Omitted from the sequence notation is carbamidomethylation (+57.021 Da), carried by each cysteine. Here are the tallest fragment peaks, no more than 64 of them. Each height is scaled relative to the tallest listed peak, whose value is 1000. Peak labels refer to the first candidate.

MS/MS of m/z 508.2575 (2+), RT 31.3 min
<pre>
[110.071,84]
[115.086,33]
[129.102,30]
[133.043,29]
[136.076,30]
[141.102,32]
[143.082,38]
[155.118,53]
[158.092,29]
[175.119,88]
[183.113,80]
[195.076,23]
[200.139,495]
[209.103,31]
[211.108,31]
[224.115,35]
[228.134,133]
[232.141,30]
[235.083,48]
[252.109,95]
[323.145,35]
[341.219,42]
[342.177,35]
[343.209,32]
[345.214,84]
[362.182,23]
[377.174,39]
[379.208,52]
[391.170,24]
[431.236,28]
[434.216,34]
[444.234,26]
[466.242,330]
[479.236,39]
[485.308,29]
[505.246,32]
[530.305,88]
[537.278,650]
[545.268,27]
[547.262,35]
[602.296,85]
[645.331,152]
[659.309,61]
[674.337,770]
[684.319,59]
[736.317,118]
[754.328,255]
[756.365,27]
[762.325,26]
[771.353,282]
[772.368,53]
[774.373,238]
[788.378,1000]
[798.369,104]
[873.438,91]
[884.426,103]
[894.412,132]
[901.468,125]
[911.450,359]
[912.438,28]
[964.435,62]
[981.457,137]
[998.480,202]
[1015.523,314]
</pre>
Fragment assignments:
| m/z | ion |
|---|---|
| 110.071 | immonium H |
| 158.092 | y1-NH3 |
| 175.119 | y1 |
| 200.139 | a2 |
| 209.103 | int HA |
| 211.108 | b2-NH3 |
| 224.115 | int NH-CO |
| 228.134 | b2 |
| 232.141 | y2 |
| 252.109 | int NH |
| 323.145 | int NHA |
| 342.177 | b3 |
| 362.182 | y3-NH3 |
| 379.208 | y3 |
| 466.242 | y4 |
| 479.236 | b4 |
| 537.278 | y5 |
| 674.337 | y6 |
| 771.353 | y7-NH3 |
| 788.378 | y7 |
| 901.468 | y8 |
Possible peptides: {"NINHASFGR": 0.99}
Modified residues: none
Formula: C43H66N16O13
Theoretical neutral mass: 1014.4995 Da
Matched intensity: 55%
Cleavages seen: 8 of 8
Observed mass: 1014.500 Da
Residues the ladder does not order: none

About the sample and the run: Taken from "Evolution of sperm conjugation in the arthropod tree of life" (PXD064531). The sample: organism: Cuerna striata; material: spermatostyles (pooled from several males); extract: SDS-PAGE gel slice, in-gel tryptic digest; fraction: gel slice 2. Peptides were generated by digestion with trypsin. The instrument was Orbitrap Fusion Lumos.